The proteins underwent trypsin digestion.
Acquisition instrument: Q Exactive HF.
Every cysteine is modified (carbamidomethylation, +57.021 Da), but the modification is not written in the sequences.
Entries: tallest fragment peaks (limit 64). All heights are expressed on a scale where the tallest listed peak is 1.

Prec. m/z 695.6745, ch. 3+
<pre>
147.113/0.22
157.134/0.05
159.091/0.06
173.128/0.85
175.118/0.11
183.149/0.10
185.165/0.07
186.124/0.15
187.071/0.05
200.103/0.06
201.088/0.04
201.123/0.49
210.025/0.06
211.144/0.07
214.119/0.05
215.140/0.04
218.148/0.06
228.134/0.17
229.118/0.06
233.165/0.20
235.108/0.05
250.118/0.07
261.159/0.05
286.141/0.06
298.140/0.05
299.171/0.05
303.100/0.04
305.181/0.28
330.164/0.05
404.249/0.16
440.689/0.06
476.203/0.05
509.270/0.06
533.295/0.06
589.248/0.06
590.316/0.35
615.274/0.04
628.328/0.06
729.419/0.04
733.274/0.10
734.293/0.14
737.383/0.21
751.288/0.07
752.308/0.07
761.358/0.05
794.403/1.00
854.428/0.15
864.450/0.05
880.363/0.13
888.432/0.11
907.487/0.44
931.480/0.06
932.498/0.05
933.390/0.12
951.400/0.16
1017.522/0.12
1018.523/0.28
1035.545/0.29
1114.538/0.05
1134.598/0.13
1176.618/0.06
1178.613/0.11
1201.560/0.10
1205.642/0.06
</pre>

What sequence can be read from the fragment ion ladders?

The precursor at m/z 695.6745, charge 3+, has a neutral mass of 2084.002 Da.

Beginning at water plus a proton (19.018), read the y ions from the C-terminus:
y1 147.113: +128.095 = K
y2 218.148: +71.035 = A
y3 305.181: +87.033 = S
y4 404.249: +99.068 = V
y5 533.295: +129.046 = E
y6 590.316: +57.021 = G
y7 737.383: +147.067 = F
y8 794.403: +57.020 = G
y9 907.487: +113.084 = L/I
y10 1035.545: +128.058 = Q
y11 1134.598: +99.053 = V
y12 1205.642: +71.044 = A
Last y -> MH+ (whole peptide): 879.37 = a gap of unknown composition

b ladder as read from the N-terminus, with a proton (1.007) as the base:
b2 201.123: +200.116 = possibly L/I + S, or T + V (order not shown)
b3 330.164: +129.041 = E
b? 589.248: +259.084 = possibly C(+57.02) + V, or M + Q (order not shown)
b? 752.308: +163.060 = Y
b? 880.363: +128.055 = Q
b? 951.400: +71.037 = A

These steps get as far as {200.116}E{259.084}YQAVQLGFGEVSAK, leaving the gaps open. Mass does not tell L from I, so L stands for either.

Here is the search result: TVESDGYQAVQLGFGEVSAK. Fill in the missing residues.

- TV: calculated 200.116, observed 200.116
- SDG: calculated 259.080, observed 259.084
Its calculated mass is 2084.006 Da, and the precursor gives 2084.002.

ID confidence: confident
Peaks accounted for: 147.113 y1 | 173.128 a2 | 187.071 internal-GE | 200.103 internal-QA | 201.123 b2 | 218.148 y2 | 228.134 internal-VQ | 229.118 internal-VE | 286.141 internal-GEV | 299.171 internal-QAV | 305.181 y3 | 330.164 b3 | 404.249 y4 | 509.270 y10-H2O^2 | 533.295 y5 | 589.248 b6 | 590.316 y6 | 734.293 b7-H2O | 737.383 y7 | 752.308 b7 | 794.403 y8 | 880.363 b8 | 907.487 y9 | 933.390 b9-H2O | 951.400 b9 | 1017.522 y10-H2O | 1018.523 y10-NH3 | 1035.545 y10 | 1134.598 y11 | 1205.642 y12